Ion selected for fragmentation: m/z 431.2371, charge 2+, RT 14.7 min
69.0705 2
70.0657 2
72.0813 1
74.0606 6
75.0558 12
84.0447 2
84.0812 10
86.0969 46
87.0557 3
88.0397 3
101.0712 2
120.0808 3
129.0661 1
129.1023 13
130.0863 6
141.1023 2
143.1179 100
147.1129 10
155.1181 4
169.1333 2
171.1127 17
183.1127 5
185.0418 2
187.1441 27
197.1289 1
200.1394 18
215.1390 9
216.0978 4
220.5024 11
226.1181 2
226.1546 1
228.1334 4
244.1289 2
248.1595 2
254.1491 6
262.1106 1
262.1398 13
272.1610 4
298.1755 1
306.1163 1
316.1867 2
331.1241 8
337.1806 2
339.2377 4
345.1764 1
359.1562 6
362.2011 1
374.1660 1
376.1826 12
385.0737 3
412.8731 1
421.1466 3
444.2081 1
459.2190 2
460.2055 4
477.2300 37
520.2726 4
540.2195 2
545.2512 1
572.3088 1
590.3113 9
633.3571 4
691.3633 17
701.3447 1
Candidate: GITITNDK (prob. 99%)
Modifications: none
Molecular formula: C36H64N10O14
Monoisotopic mass: 860.4603 Da
Share of listed intensity explained: 78%
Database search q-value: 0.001
Order not fixed by the main ion series: G1-I2
Matched peaks: imm(T) 74.0606, imm(K-NH3) 84.0812, imm(L/I) 86.0969, imm(N) 87.0557, imm(D) 88.0397, y1-H2O 129.1023, y1-NH3 130.0863, a2 143.1179, y1 147.1129, b2 171.1127, IT-CO internal 187.1441, IT-H2O internal 197.1289, IT internal 215.1390, TN internal 216.0978, y2-H2O 244.1289, b3-H2O 254.1491, y2 262.1398, b3 272.1610, TIT-H2O internal 298.1755, TIT internal 316.1867, TND internal 331.1241, y6-H2O++ 337.1806, y3-NH3 359.1562, y3 376.1826, ITND internal 444.2081, y4-H2O 459.2190, y4-NH3 460.2055, y4 477.2300, y5-H2O 572.3088, y5 590.3113, y6 691.3633

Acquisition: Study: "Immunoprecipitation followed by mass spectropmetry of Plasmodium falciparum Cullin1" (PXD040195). Sample from Plasmodium falciparum 3D7. The sample: material: parasite lysate (asexual erythrocytic stages); genotype: GFP-expressing control; treatment: GFP-Trap immunoprecipitation; time: asynchronous culture; medium: RPMI 1640-albumax with human erythrocytes; extract: GFP-Trap eluate, in-gel tryptic digest. The digesting enzyme was trypsin. The fragmentation method was HCD, and the measurements were made on Q Exactive HF.